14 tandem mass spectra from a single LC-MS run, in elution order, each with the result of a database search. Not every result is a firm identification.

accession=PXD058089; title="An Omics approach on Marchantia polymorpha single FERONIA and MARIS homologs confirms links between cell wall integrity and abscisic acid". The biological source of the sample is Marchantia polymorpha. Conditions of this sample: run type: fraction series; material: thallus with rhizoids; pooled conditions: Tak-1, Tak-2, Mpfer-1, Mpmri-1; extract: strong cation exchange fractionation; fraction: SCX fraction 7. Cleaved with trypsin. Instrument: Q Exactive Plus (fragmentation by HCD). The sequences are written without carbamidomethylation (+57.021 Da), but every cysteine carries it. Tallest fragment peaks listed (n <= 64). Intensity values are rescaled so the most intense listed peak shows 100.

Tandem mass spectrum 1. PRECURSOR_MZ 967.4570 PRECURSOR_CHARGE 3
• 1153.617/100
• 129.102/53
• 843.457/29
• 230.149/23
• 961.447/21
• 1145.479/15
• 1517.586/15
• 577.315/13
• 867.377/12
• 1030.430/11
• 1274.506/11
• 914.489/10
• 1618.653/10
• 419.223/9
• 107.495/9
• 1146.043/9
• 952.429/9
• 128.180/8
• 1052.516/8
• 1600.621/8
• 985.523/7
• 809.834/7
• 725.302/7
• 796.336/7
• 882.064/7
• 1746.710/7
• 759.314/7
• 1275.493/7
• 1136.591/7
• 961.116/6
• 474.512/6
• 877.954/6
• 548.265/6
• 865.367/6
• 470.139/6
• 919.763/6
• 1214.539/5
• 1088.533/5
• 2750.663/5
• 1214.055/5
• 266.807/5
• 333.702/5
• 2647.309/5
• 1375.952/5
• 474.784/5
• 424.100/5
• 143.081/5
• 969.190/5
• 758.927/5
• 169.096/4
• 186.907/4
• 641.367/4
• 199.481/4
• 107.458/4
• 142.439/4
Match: AALGCHDAAYDENETKPAAAPVVENGTK picked at isotope +1
Certainty: 99%
Alternatives: -
Modifications: only the fixed ones | Molecular formula: C122H191N35O45S | Share of listed intensity explained: 78% | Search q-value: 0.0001
Fragment ions:
419.223 → y4
548.265 → y5
843.457 → y8
914.489 → y9
985.523 → y10
1153.617 → y12
577.315 → y12 2+
641.367 → y13 2+
877.954 → y17 2+
1052.516 → y20 2+
1214.055 → y23 2+
882.064 → y25 3+
919.763 → y26 3+
143.081 → b2
725.302 → b7
796.336 → b8
867.377 → b9
1030.430 → b10
1145.479 → b11
1274.506 → b12
1517.586 → b14
759.314 → b14 2+
1618.653 → b15
809.834 → b15 2+
1746.710 → b16
129.102 → y1-H2O
230.149 → y2-H2O
1136.591 → y12-NH3
1600.621 → b15-H2O
865.367 → b16-NH3 2+
961.116 → p-H2O 3+
961.447 → p-NH3 3+
169.096 → internal PA

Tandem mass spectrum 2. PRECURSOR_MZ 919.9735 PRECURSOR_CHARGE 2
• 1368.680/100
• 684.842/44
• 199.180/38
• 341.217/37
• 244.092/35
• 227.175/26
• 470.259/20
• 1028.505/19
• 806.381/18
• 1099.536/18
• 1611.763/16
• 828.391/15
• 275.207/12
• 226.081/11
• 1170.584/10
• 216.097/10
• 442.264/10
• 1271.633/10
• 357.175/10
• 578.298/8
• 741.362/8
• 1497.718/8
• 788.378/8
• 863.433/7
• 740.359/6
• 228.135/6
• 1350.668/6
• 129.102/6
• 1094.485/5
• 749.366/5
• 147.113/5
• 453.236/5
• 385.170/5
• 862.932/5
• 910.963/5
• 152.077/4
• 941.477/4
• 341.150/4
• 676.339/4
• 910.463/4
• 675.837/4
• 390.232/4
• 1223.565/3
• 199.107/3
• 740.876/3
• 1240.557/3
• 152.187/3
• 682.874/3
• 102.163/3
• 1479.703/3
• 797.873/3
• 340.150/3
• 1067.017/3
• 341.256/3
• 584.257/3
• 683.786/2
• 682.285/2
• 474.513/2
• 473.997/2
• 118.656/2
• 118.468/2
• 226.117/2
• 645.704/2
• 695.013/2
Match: IINEPTAASLSYGMDKK picked at isotope +1
Certainty: 99%
Alternatives: -
Modifications: none | Molecular formula: C80H132N20O27S | Share of listed intensity explained: 88% | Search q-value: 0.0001
Fragment ions:
147.113 → y1
275.207 → y2
390.232 → y3
578.298 → y5
741.362 → y6
828.391 → y7
941.477 → y8
1028.505 → y9
1099.536 → y10
1170.584 → y11
1271.633 → y12
1368.680 → y13
684.842 → y13 2+
1497.718 → y14
749.366 → y14 2+
1611.763 → y15
806.381 → y15 2+
862.932 → y16 2+
227.175 → b2
341.217 → b3
470.259 → b4
129.102 → y1-H2O
1350.668 → y13-H2O
675.837 → y13-H2O 2+
676.339 → y13-NH3 2+
1479.703 → y14-H2O
740.359 → y14-H2O 2+
797.873 → y15-NH3 2+
453.236 → b4-NH3
199.180 → a2
442.264 → a4
910.463 → p-H2O 2+
910.963 → p-NH3 2+
199.107 → internal PT
216.097 → internal NE-CO
226.081 → internal NE-H2O
228.135 → internal IN
244.092 → internal NE
357.175 → internal INE
863.433 → y16 2+ isotope

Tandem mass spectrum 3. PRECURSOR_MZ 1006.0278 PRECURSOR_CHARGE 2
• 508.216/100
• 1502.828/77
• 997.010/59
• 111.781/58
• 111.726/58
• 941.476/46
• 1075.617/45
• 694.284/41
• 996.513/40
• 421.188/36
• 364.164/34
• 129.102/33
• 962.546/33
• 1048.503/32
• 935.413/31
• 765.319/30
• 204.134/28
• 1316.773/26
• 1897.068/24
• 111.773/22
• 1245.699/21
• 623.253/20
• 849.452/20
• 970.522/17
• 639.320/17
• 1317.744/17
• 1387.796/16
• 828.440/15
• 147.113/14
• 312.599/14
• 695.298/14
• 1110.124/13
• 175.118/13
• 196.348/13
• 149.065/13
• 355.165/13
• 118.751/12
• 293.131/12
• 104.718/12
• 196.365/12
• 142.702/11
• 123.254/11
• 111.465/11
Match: AGPEQRPIIIGLAADSGCGK picked at isotope +1
Certainty: 99%
Alternatives: -
Modifications: only the fixed ones | Molecular formula: C85H144N26O28S | Share of listed intensity explained: 64% | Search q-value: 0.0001
Fragment ions:
147.113 → y1
204.134 → y2
364.164 → y3
421.188 → y4
508.216 → y5
623.253 → y6
694.284 → y7
765.319 → y8
935.413 → y10
1048.503 → y11
828.440 → y16 2+
355.165 → b4
639.320 → b6
849.452 → b8
962.546 → b9
1075.617 → b10
1316.773 → b13
1387.796 → b14
1502.828 → b15
129.102 → y1-H2O
996.513 → p-H2O 2+
997.010 → p-NH3 2+

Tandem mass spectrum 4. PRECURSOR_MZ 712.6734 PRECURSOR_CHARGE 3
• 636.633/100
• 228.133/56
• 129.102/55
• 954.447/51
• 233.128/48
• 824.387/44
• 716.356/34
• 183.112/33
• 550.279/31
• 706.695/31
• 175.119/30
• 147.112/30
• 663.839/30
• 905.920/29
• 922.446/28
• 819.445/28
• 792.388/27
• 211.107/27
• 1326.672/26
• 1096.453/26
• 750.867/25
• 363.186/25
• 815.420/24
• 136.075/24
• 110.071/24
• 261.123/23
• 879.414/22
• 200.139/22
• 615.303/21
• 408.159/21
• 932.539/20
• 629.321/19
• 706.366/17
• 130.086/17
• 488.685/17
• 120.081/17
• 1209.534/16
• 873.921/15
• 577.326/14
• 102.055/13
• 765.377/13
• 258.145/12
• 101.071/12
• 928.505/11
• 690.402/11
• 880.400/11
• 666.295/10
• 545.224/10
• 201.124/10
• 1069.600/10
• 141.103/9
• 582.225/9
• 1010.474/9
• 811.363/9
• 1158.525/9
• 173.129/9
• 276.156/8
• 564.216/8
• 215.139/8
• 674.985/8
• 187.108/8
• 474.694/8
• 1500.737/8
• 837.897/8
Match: INPYM[Oxidation]SSPCHIELTLSEK picked at isotope +1
Certainty: 90%
Alternatives: -
Modifications: oxidation on M5 | Molecular formula: C92H147N23O31S2 | Share of listed intensity explained: 68% | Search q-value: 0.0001
Fragment ions:
147.112 → y1
276.156 → y2
363.186 → y3
577.326 → y5
690.402 → y6
819.445 → y7
932.539 → y8
1069.600 → y9
1326.672 → y11
663.839 → y11 2+
1500.737 → y13
750.867 → y13 2+
824.387 → y14 2+
905.920 → y15 2+
954.447 → y16 2+
636.633 → y16 3+
228.133 → b2
129.102 → y1-H2O
130.086 → y1-NH3
258.145 → y2-H2O
792.388 → y14-CH4SO 2+
873.921 → y15-CH4SO 2+
922.446 → y16-CH4SO 2+
211.107 → b2-NH3
200.139 → a2
173.129 → internal LS-CO
183.112 → internal LS-H2O
201.124 → internal LS
215.139 → internal LT
233.128 → internal PY-CO
261.123 → internal PY
408.159 → internal PYM[Oxidation]
582.225 → internal PYM[Oxidation]SS
102.055 → immonium E
110.071 → immonium H
136.075 → immonium Y

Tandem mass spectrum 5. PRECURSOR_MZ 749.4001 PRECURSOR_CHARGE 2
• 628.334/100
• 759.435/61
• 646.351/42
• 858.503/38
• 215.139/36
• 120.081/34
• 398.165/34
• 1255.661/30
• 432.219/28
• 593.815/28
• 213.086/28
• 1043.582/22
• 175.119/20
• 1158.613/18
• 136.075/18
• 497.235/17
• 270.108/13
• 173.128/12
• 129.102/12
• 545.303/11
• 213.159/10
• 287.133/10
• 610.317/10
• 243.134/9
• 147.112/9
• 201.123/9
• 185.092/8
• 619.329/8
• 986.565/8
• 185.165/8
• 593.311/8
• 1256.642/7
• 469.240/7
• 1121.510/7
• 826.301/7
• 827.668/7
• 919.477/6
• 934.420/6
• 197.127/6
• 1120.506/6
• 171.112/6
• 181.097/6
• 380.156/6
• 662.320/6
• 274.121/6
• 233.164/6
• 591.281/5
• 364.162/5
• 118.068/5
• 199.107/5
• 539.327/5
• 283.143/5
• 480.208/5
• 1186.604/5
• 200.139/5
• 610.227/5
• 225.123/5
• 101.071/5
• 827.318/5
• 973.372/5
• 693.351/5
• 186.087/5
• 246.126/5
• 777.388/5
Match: ELPDGQVITIGAER
Certainty: 99%
Alternatives: -
Modifications: none | Molecular formula: C64H108N18O23 | Share of listed intensity explained: 67% | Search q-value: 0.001 | Cleavage: one end was not made by the enzyme
Fragment ions:
175.119 → y1
432.219 → y4
545.303 → y5
646.351 → y6
759.435 → y7
858.503 → y8
986.565 → y9
1043.582 → y10
1158.613 → y11
1255.661 → y12
628.334 → y12 2+
243.134 → b2
287.133 → y2-NH3
619.329 → y12-H2O 2+
225.123 → b2-H2O
215.139 → a2
171.112 → internal IG
185.092 → internal PD-CO
185.165 → internal VI-CO
186.087 → internal GQ
213.086 → internal PD
213.159 → internal VI
270.108 → internal PDG
398.165 → internal PDGQ
497.235 → internal PDGQV
610.317 → internal PDGQVI
101.071 → immonium Q

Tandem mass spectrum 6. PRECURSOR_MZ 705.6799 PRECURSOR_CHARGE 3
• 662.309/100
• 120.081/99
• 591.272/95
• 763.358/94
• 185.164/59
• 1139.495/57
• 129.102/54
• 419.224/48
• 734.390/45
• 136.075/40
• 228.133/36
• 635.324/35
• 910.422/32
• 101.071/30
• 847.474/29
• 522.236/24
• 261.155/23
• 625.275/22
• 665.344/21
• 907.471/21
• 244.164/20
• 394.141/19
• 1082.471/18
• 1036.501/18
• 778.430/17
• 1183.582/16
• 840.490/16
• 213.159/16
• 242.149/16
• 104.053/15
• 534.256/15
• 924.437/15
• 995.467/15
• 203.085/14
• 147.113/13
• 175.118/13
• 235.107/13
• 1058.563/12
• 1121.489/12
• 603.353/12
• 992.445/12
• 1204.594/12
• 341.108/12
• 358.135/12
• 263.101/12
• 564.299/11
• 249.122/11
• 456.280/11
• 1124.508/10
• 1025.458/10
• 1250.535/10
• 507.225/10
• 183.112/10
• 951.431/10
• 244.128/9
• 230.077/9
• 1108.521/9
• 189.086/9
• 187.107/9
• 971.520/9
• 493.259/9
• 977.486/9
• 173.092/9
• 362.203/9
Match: VIKDFMIQGGDFTAGN[Deamidated]GTGGK picked at isotope +1
Certainty: 90%
Alternatives: -
Modifications: deamidation on N16 | Molecular formula: C92H144N24O31S | Share of listed intensity explained: 73%
Fragment ions:
147.113 → y1
261.155 → y3
362.203 → y4
419.224 → y5
534.256 → y6
591.272 → y7
662.309 → y8
763.358 → y9
910.422 → y10
1025.458 → y11
1082.471 → y12
1139.495 → y13
951.431 → y19 2+
213.159 → b2
456.280 → b4
603.353 → b5
734.390 → b6
847.474 → b7
1204.594 → b11
129.102 → y1-H2O
187.107 → y2-NH3
244.128 → y3-NH3
173.092 → y4-NH3 2+
1121.489 → y13-H2O
1250.535 → y14-NH3
625.275 → y14-H2O 2+
185.164 → a2
230.077 → internal GGD
235.107 → internal DF-CO
242.149 → internal IQ
249.122 → internal FT
263.101 → internal DF
358.135 → internal QGGD
394.141 → internal DFM
507.225 → internal DFMI
522.236 → internal KDFM
101.071 → immonium Q
104.053 → immonium M
120.081 → immonium F

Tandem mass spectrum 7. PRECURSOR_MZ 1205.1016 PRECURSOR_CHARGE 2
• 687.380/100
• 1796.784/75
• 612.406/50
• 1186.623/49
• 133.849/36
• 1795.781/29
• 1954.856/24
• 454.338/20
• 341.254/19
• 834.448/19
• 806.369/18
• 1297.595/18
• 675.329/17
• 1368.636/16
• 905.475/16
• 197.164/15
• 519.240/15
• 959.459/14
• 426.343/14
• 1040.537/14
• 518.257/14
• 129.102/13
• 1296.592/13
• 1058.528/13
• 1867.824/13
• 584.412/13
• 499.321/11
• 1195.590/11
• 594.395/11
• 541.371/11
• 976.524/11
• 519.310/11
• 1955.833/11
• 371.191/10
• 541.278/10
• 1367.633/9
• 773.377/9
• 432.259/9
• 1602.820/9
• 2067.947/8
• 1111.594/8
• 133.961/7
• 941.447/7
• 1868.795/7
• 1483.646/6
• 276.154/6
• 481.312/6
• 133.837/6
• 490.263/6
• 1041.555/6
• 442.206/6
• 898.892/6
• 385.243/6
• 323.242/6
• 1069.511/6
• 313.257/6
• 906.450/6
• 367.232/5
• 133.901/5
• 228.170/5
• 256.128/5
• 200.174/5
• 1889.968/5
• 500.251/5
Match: KVIISAPSEDAPMYVMGVNEEK picked at isotope +2
Certainty: 99%
Alternatives: -
Modifications: none | Molecular formula: C105H171N25O35S2 | Share of listed intensity explained: 45% | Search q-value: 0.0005
Fragment ions:
276.154 → y2
519.240 → y4
675.329 → y6
806.369 → y7
1296.592 → y11
1367.633 → y12
1795.781 → y16
228.170 → b2
341.254 → b3
454.338 → b4
541.371 → b5
612.406 → b6
1111.594 → b11
129.102 → y1-H2O
323.242 → b3-H2O
594.395 → b6-H2O
200.174 → a2
313.257 → a3
426.343 → a4
584.412 → a6
1195.590 → p-NH3 2+
256.128 → internal SAP
385.243 → internal IISA
1297.595 → y11 isotope
1368.636 → y12 isotope
1796.784 → y16 isotope

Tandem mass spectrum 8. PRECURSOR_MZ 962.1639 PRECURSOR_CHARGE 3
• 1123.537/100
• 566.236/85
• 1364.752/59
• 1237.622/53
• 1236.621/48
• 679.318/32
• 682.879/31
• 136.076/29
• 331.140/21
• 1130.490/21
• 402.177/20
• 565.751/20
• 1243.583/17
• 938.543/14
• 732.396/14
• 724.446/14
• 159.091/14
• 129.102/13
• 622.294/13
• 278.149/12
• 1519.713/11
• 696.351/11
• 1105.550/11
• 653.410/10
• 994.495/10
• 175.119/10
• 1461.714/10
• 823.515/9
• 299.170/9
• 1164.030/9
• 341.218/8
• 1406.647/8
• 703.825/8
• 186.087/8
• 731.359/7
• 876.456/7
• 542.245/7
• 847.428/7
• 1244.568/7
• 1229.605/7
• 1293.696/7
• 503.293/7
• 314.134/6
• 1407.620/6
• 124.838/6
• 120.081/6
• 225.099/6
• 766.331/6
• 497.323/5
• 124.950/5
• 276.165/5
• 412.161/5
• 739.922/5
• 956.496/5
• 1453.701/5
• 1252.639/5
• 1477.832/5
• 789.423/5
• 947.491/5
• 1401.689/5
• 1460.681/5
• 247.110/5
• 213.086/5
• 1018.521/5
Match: NALKNESDEEIYLPDTIDVAGVRPPK picked at isotope +1
Certainty: 90%
Alternatives: -
Modifications: none | Molecular formula: C126H203N33O44 | Share of listed intensity explained: 35% | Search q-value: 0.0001
Fragment ions:
341.218 → y3
497.323 → y4
653.410 → y6
724.446 → y7
823.515 → y8
938.543 → y9
1364.752 → y13
682.879 → y13 2+
1477.832 → y14
186.087 → b2
299.170 → b3
1130.490 → b10
565.751 → b10 2+
1243.583 → b11
622.294 → b11 2+
1406.647 → b12
703.825 → b12 2+
1519.713 → b13
129.102 → y1-H2O
314.134 → internal PDT
542.245 → internal PDTID
136.076 → immonium Y

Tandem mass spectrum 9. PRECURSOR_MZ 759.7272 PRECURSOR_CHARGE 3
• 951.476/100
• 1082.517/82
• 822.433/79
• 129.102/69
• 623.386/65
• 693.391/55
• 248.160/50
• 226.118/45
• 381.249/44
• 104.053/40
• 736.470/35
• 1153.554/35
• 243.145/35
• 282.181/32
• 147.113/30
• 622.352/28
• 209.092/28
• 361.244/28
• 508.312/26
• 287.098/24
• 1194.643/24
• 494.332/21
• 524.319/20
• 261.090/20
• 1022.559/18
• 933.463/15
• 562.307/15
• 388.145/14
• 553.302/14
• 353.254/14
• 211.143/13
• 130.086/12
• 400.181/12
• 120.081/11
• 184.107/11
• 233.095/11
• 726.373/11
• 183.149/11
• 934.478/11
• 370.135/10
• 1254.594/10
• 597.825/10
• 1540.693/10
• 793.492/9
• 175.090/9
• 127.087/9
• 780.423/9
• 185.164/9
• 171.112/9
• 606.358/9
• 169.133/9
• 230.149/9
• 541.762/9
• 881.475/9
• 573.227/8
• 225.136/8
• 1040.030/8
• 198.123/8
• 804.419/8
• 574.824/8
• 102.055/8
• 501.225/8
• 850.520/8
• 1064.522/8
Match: NKPLAVIGGGDTAMEEANFLTK picked at isotope +1
Certainty: 99%
Alternatives: -
Modifications: none | Molecular formula: C99H162N26O33S | Share of listed intensity explained: 85% | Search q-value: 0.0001
Fragment ions:
147.113 → y1
248.160 → y2
361.244 → y3
508.312 → y4
622.352 → y5
693.391 → y6
822.433 → y7
951.476 → y8
1082.517 → y9
541.762 → y9 2+
1153.554 → y10
1254.594 → y11
1540.693 → y15
243.145 → b2
524.319 → b5
623.386 → b6
736.470 → b7
793.492 → b8
850.520 → b9
1022.559 → b11
562.307 → b12 2+
1194.643 → b13
597.825 → b13 2+
129.102 → y1-H2O
130.086 → y1-NH3
230.149 → y2-H2O
804.419 → y7-H2O
933.463 → y8-H2O
225.136 → b2-H2O
226.118 → b2-NH3
606.358 → b6-NH3
553.302 → b12-H2O 2+
171.112 → internal AV
183.149 → internal PL-CO
211.143 → internal PL
233.095 → internal ME-CO
261.090 → internal ME
282.181 → internal PLA
287.098 → internal GGGD
381.249 → internal PLAV
494.332 → internal PLAVI
102.055 → immonium E
104.053 → immonium M
120.081 → immonium F

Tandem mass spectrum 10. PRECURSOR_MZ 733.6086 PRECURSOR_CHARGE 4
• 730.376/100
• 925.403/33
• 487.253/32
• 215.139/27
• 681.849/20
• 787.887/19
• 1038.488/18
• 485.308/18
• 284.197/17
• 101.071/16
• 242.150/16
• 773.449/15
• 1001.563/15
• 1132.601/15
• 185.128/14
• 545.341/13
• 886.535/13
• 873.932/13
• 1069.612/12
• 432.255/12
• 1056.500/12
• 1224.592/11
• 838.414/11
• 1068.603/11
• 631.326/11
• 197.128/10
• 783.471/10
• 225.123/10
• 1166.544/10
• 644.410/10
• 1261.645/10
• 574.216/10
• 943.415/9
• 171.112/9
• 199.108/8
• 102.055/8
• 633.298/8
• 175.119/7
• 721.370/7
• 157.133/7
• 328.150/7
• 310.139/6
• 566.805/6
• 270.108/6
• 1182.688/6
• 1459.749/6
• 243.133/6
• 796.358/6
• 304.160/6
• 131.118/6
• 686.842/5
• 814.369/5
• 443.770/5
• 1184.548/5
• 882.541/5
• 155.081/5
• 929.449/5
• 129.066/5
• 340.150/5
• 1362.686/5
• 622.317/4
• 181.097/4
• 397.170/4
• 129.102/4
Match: ELDGVHYELQATDPTEMDIEVIKER picked at isotope +1
Certainty: 99%
Alternatives: -
Modifications: none | Molecular formula: C126H200N32O46S | Share of listed intensity explained: 80% | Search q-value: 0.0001
Fragment ions:
175.119 → y1
304.160 → y2
432.255 → y3
545.341 → y4
644.410 → y5
773.449 → y6
886.535 → y7
443.770 → y7 2+
1001.563 → y8
1132.601 → y9
566.805 → y9 2+
1261.645 → y10
631.326 → y10 2+
1362.686 → y11
681.849 → y11 2+
1459.749 → y12
730.376 → y12 2+
487.253 → y12 3+
787.887 → y13 2+
838.414 → y14 2+
873.932 → y15 2+
243.133 → b2
814.369 → b7
943.415 → b8
1056.500 → b9
1184.548 → b10
622.317 → y10-H2O 2+
721.370 → y12-H2O 2+
929.449 → y16-NH3 2+
225.123 → b2-H2O
340.150 → b3-H2O
397.170 → b4-H2O
633.298 → b6-H2O
796.358 → b7-H2O
925.403 → b8-H2O
1038.488 → b9-H2O
1166.544 → b10-H2O
102.055 → a1
215.139 → a2
171.112 → internal PT-CO
181.097 → internal PT-H2O
199.108 → internal PT
242.150 → internal LQ
310.139 → internal PTE-H2O
328.150 → internal PTE
574.216 → internal PTEMD
101.071 → immonium Q

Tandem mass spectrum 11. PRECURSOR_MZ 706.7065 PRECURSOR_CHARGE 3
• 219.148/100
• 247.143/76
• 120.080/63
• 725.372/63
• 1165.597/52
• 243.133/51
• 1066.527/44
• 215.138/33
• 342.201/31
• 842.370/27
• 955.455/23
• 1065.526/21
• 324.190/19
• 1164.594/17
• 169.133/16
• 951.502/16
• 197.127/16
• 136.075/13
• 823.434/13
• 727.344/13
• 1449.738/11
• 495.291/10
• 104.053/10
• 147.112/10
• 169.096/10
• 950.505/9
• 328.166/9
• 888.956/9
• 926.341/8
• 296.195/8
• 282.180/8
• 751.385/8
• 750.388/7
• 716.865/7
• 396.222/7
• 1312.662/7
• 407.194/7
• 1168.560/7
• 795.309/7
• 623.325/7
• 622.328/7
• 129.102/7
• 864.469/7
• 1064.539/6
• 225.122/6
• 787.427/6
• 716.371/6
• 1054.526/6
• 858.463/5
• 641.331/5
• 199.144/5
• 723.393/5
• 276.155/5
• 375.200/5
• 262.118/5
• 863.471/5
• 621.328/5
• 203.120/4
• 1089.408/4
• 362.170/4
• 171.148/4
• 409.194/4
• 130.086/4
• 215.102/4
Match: ELVMPVPALNVIN[Deamidated]GGSHAGNK
Certainty: 99%
Alternatives: -
Modifications: deamidation on N13 | Molecular formula: C92H152N26O29S | Share of listed intensity explained: 39% | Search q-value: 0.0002
Fragment ions:
147.112 → y1
727.344 → y8
842.370 → y9
955.455 → y10
1054.526 → y11
1168.560 → y12
641.331 → y13 2+
1449.738 → y15
725.372 → y15 2+
823.434 → y17 2+
888.956 → y18 2+
243.133 → b2
342.201 → b3
129.102 → y1-H2O
130.086 → y1-NH3
716.371 → y15-H2O 2+
716.865 → y15-NH3 2+
225.122 → b2-H2O
324.190 → b3-H2O
215.138 → a2
282.180 → internal PAL
328.166 → internal VMP
396.222 → internal PALN
495.291 → internal PALNV
104.053 → immonium M

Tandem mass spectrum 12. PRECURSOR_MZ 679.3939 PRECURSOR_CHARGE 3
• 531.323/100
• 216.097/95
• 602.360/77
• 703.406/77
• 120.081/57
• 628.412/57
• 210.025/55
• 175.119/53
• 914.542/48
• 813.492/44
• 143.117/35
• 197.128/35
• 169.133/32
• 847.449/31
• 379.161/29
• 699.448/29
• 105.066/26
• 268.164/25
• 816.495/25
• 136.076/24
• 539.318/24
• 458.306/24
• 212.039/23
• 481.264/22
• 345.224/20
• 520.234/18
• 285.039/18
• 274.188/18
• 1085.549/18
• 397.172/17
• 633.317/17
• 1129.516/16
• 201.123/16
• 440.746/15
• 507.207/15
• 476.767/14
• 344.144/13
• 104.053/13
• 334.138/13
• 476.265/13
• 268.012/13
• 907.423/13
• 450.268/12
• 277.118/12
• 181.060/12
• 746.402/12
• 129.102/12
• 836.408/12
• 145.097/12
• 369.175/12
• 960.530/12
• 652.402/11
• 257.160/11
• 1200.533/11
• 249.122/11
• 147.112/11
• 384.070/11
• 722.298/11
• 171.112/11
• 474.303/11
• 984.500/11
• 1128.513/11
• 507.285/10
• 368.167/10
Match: GIPVATVAINNATNAGLLAVR picked at isotope +1
Certainty: 98%
Alternatives: -
Modifications: none | Molecular formula: C89H155N27O27 | Share of listed intensity explained: 25% | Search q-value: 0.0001
Fragment ions:
175.119 → y1
274.188 → y2
345.224 → y3
458.306 → y4
628.412 → y6
699.448 → y7
813.492 → y8
914.542 → y9
171.112 → b2
268.164 → b3
539.318 → b6
257.160 → y2-NH3
143.117 → a2

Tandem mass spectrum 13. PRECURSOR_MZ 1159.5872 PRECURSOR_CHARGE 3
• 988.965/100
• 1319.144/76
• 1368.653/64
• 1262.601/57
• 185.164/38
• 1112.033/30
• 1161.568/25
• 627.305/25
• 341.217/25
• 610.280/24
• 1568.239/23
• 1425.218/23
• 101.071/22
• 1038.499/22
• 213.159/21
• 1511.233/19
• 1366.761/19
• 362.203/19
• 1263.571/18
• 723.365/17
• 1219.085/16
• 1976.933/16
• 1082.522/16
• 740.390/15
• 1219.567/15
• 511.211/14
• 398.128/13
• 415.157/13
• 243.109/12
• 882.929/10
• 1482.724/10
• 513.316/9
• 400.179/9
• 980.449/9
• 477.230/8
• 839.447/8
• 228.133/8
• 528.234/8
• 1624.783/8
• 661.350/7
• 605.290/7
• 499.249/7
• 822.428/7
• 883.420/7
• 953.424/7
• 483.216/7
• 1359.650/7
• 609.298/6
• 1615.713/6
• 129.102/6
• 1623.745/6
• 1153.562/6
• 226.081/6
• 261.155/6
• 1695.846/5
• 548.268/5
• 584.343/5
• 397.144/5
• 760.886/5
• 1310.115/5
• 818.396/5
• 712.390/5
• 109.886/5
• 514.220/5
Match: IVQNGDIVLSDVFVPDEDRLANINSFQDTNK picked at isotope +1
Certainty: 99%
Alternatives: -
Modifications: none | Molecular formula: C151H239N41O53 | Share of listed intensity explained: 80% | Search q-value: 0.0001
Fragment ions:
261.155 → y2
362.203 → y3
477.230 → y4
605.290 → y5
953.424 → y8
760.886 → y13 2+
818.396 → y14 2+
882.929 → y15 2+
1976.933 → y17
988.965 → y17 2+
1038.499 → y18 2+
1112.033 → y19 2+
1161.568 → y20 2+
1219.085 → y21 2+
1262.601 → y22 2+
1319.144 → y23 2+
1368.653 → y24 2+
1425.218 → y25 2+
1482.724 → y26 2+
1511.233 → y27 2+
1568.239 → y28 2+
213.159 → b2
341.217 → b3
627.305 → b6
740.390 → b7
839.447 → b8
129.102 → y1-H2O
980.449 → y17-NH3 2+
1310.115 → y23-H2O 2+
1359.650 → y24-H2O 2+
609.298 → b6-H2O
610.280 → b6-NH3
723.365 → b7-NH3
822.428 → b8-NH3
185.164 → a2
1153.562 → p-NH3 3+
228.133 → internal VQ
243.109 → internal QN
400.179 → internal NGDI
415.157 → internal QNGD
101.071 → immonium Q

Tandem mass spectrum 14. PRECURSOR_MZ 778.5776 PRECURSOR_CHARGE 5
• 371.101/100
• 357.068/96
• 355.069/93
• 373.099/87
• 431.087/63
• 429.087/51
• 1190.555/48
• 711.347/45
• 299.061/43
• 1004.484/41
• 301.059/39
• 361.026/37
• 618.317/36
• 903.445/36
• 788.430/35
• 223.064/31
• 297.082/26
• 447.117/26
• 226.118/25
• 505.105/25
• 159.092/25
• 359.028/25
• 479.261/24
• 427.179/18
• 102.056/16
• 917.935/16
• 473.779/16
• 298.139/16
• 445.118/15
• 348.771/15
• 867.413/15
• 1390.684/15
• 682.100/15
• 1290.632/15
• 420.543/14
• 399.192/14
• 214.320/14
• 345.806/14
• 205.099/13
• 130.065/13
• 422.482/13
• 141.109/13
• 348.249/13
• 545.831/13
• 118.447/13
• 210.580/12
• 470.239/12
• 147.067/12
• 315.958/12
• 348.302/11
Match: MTPQPGVPAEEAGAAVAAESSTGTWTTVWTDGLTNLDR picked at isotope +1
Certainty: 60%
Alternatives: -
Fragment ions:
618.317 → y5
788.430 → y7
903.445 → y8
1004.484 → y9
1390.684 → y12
711.347 → b7
1190.555 → b12-H2O
205.099 → a2
298.139 → internal PAE
427.179 → internal PAEE
479.261 → internal PQPGV
159.092 → immonium W